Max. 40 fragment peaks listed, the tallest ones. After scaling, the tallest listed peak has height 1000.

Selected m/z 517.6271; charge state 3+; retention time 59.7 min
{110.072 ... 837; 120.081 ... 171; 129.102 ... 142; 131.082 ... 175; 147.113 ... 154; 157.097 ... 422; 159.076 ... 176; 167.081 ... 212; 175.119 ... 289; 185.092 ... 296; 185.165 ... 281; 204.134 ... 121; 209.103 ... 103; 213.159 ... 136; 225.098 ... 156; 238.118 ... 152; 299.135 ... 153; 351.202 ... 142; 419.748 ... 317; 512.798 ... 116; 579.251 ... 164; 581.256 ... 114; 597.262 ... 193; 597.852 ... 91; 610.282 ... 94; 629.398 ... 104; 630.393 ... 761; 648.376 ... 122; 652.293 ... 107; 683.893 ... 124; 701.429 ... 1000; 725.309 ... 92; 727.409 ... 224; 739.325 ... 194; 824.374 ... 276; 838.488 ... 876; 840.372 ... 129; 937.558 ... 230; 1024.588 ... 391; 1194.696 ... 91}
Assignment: PSATGLSVHAGTLLAR
Conf.: 0.99
Alternatives: none in contention
Molecular formula: C67H115N21O21 | Monoisotopic mass: 1549.8576 Da | Matched intensity: 71% | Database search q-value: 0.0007 | Order not shown by the fragments: G5-L6, G11-A15
Peak labels: 110.072 -> Imm-H; 131.082 -> int. SA-CO; 157.097 -> a2; 159.076 -> int. SA; 167.081 -> b2-H2O; 175.119 -> y1; 185.092 -> b2; 209.103 -> int. HA; 238.118 -> b3-H2O; 419.748 -> y8 2+; 512.798 -> y10 2+; 597.852 -> y12 2+; 630.393 -> y6; 648.376 -> y13 2+; 683.893 -> y14 2+; 701.429 -> y7; 727.409 -> y15 2+; 838.488 -> y8; 937.558 -> y9; 1024.588 -> y10; 1194.696 -> y12

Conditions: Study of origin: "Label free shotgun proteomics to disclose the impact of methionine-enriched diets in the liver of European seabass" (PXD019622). Source organism: Dicentrarchus labrax. Recorded for this sample: material: liver; time: 85 days of feeding. The peptides result from digestion with trypsin. Data acquired on Q Exactive.